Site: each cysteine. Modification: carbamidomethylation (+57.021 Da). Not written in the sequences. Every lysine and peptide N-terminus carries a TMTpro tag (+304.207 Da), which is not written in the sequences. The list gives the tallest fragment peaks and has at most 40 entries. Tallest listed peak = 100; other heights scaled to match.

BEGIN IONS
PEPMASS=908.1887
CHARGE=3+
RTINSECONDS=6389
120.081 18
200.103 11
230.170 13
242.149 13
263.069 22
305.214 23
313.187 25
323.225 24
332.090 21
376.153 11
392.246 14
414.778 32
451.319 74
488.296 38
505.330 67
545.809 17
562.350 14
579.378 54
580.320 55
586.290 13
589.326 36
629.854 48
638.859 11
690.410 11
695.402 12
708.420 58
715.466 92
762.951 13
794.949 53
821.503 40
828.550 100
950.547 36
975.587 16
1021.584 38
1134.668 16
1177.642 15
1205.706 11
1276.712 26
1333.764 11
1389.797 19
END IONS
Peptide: SLPLLM[Oxidation]DSVIQALAELEQK [99%]
Modifications: oxidation on M6; Molecular formula: C109[13C]14H210N24[15N]4O37S; Precursor error: -1.5 ppm; Backbone bonds with an ion: 16 of 18; Source protein: N-acetylmuramoyl-L-alanine amidase (PGLYRP2, Q96PD5); Taxon: Homo sapiens; Neutral mass: 2721.544 Da; Specificity: one end was not made by the enzyme; Stretches of unproven order: P3-L4, D7-S8
Marked peaks: 200.103 internal-QA, 242.149 internal-IQ, 263.069 internal-M[Oxidation]D, 305.214 tag ion, 313.187 internal-IQA, 376.153 internal-LM[Oxidation]D, 392.246 b1, 451.319 y1, 505.330 b2, 562.350 y2-NH3, 579.378 y2, 586.290 internal-PLLM[Oxidation]D, 690.410 y3-H2O, 708.420 y3, 715.466 b4, 821.503 y4, 828.550 b5, 950.547 y5, 975.587 b6, 1021.584 y6, 1134.668 y7, 1177.642 b8, 1205.706 y8, 1276.712 b9, 1333.764 y9, 1389.797 b10

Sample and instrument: The sample analysed here came from Homo sapiens. enzyme=trypsin. Acquired on Orbitrap Exploris 480 with HCD.